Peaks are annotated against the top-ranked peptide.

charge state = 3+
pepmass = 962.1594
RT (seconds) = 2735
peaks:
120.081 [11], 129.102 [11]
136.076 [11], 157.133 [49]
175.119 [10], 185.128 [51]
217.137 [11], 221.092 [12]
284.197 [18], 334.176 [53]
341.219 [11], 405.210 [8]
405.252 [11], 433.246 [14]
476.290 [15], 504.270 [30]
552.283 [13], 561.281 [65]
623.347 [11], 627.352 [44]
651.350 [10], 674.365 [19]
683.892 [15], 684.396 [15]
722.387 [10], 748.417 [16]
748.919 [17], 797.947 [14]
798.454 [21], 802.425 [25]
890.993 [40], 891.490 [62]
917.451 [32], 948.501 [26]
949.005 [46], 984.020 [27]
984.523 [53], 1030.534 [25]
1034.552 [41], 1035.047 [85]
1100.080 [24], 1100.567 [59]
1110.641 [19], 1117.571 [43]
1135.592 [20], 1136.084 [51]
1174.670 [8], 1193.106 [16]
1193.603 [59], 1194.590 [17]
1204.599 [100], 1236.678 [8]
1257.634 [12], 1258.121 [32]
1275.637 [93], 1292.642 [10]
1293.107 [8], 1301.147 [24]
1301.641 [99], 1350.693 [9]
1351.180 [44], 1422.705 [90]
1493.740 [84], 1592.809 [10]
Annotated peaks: [(175.119, "y1 +R"), (627.352, "y11^2"), (683.892, "y12^2 +L"), (748.417, "y13^2 +E"), (797.947, "y14^2 +V"), (890.993, "y15^2 +W"), (948.501, "y16^2 +D"), (984.020, "y17^2 +A"), (1034.552, "y18^2 +T"), (1100.080, "y19^2 +M"), (1135.592, "y20^2 +A"), (1193.106, "y21^2 +D"), (1257.634, "y22^2 +E"), (1301.147, "y23^2 +S"), (1350.693, "y24^2 +V"), (185.128, "b2 +AI"), (284.197, "b3 +V"), (1204.599, "b22^2"), (1236.678, "y11-NH3"), (1292.642, "y23-NH3^2"), (157.133, "a2"), (684.396, "y12^2 13C"), (748.919, "y13^2 13C"), (798.454, "y14^2 13C"), (891.490, "y15^2 13C"), (949.005, "y16^2 13C"), (984.523, "y17^2 13C"), (1035.047, "y18^2 13C"), (1136.084, "y20^2 13C")]
Possible sequences:
  AIVSEDAMTADWVELPPALLRETSNR [secure]
PTMs: none
Formula: C125H202N34O42S
Calculated monoisotopic mass: 2883.4437 Da
Precursor error: +4.4 ppm
Intensity explained: 46%
Bond coverage: 16 of 25
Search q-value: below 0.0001
From protein: GMP synthase (glutamine-hydrolyzing) (Amuc_0738, B2UQ39)
Location: 456-481
Taxon: Akkermansia muciniphila
Observed mass: 2883.456 Da
Stretches of unproven order: A1-I2, P16-E22, T23-N25

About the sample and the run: Organism of origin: Akkermansia muciniphila ATCC BAA-835. Conditions of this sample: strain: MucT (ATCC BAA-835); material: cells; medium: basal medium; treatment: vehicle control; time: 12 h. The sample was digested using trypsin. Setup: Orbitrap Exploris 480, HCD.